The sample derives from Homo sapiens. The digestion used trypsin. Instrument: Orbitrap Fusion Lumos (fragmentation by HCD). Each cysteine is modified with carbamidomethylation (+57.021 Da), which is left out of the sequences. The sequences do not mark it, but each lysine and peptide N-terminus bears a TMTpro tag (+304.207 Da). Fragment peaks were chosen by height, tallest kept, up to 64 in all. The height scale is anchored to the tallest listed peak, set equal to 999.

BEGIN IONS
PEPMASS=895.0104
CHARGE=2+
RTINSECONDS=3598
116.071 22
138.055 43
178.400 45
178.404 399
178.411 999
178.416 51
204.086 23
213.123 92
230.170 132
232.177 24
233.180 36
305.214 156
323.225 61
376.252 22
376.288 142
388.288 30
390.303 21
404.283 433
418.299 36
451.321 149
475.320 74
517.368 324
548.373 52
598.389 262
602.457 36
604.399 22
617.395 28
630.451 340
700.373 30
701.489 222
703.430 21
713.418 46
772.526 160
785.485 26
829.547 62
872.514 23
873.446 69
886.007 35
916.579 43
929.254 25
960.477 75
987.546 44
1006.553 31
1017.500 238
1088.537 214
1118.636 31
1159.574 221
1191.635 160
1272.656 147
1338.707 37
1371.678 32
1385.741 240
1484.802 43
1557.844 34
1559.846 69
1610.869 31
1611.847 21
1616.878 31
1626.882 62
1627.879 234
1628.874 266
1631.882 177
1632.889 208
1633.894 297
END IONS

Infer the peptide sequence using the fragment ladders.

Neutral mass 1788.006 Da (precursor m/z 895.0104, 2+).

Starting from water plus a proton (19.018), the y series reads from the C-terminus:
y1 451.321: +432.303 = K(+304.21)
y2 598.389: +147.068 = F
y3 713.418: +115.029 = D
y4 873.446: +160.028 = C(+57.02)
y5 960.477: +87.031 = S
y6 1017.500: +57.023 = G
y7 1088.537: +71.037 = A
y8 1159.574: +71.037 = A
y9 1272.656: +113.082 = L/I
y10 1385.741: +113.085 = L/I
What remains between the final y ion and the whole peptide (MH+)? 403.27 = V with the terminal +304.21

b ladder as read from the N-terminus, with a proton (1.007) as the base:
b1 404.283: +403.276 = V with the terminal +304.21
b2 517.368: +113.085 = L/I
b3 630.451: +113.083 = L/I
b4 701.489: +71.038 = A
b5 772.526: +71.037 = A
b6 829.547: +57.021 = G
b7 916.579: +87.032 = S
b9 1191.635: +275.056 = a gap that fits C(+57.02) + D (order open)
b10 1338.707: +147.072 = F
From: last b ion; to: whole peptide (MH+ - H2O); difference: 432.30 = K(+304.21)

The peptide that matches is VLLAAGSCDFK, with a calculated mass of 1788.010 Da. Telling L from I takes more than these masses.

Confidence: firm, 99%
Peak labels: cleaved tag = 305.214, a1 = 376.288, b1 = 404.283, y1 = 451.321, b2 = 517.368, y2 = 598.389, a3 = 602.457, b3 = 630.451, b4 = 701.489, y3 = 713.418, b5 = 772.526, b6 = 829.547, y4 = 873.446, prec-H2O^2 = 886.007, b7 = 916.579, y5 = 960.477, y6 = 1017.500, y7 = 1088.537, y8 = 1159.574, b9 = 1191.635, y9 = 1272.656, b10 = 1338.707, y10 = 1385.741